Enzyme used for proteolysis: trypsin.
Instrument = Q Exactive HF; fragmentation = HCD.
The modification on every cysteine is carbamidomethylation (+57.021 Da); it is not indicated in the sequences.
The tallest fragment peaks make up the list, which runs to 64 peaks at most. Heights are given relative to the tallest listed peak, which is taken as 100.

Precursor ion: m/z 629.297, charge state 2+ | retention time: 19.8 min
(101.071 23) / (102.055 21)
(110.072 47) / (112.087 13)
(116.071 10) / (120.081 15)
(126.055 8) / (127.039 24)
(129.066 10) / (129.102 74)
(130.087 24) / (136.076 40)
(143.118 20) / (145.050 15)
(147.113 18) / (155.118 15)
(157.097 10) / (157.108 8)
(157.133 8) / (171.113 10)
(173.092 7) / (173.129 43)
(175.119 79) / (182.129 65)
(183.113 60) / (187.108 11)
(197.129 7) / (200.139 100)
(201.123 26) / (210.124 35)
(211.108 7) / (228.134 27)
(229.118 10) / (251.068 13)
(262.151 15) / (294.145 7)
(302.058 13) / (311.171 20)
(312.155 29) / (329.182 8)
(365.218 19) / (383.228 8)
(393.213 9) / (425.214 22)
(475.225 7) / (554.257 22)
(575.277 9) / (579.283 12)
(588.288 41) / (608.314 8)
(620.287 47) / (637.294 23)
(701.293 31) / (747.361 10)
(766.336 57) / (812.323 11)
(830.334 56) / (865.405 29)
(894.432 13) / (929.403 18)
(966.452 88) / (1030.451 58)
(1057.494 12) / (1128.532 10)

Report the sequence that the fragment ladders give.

Taking the precursor at m/z 629.297 with its charge of 2+, we get a neutral mass of 1256.579 Da.

Reading from the C-terminal end, the y series starts at water plus a proton (19.018):
y1 175.119: +156.101 = R
y2 262.151: +87.032 = S
y3 425.214: +163.063 = Y
y4 554.257: +129.043 = E
y5 701.293: +147.036 = M(+15.99)
y6 830.334: +129.041 = E
y7 929.403: +99.069 = V
y8 1030.451: +101.048 = T
Step from the final y ion to the whole peptide (MH+): 227.14 = a gap that could be A + R, or L/I + N, or Q + V

Start at 1.007 (a proton) and follow the b series from the N-terminus:
b2 228.134: +227.127 = a gap that could be A + R, or L/I + N, or Q + V
b3 329.182: +101.048 = T

That gives [227.127 Da]TVEM(ox)EYSR; these steps do not settle the rest.

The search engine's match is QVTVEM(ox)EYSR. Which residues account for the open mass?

227.127 Da is QV, whose residues add up to 227.127.
Whole peptide: calculated 1256.571 Da, measured 1256.579.

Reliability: 99%
Assigned peaks:
mz,ion
175.119,y1
262.151,y2
425.214,y3
554.257,y4
701.293,y5
830.334,y6
929.403,y7
1030.451,y8
228.134,b2
329.182,b3
157.108,y1-H2O
637.294,y5-CH4SO
766.336,y6-CH4SO
812.323,y6-H2O
865.405,y7-CH4SO
966.452,y8-CH4SO
210.124,b2-H2O
211.108,b2-NH3
311.171,b3-H2O
312.155,b3-NH3
101.071,a1
200.139,a2
620.287,precursor-H2O++
173.129,int VT-CO
183.113,int VT-H2O
201.123,int VT
229.118,int VE
102.055,E immonium
112.087,R-NH3 immonium
136.076,Y immonium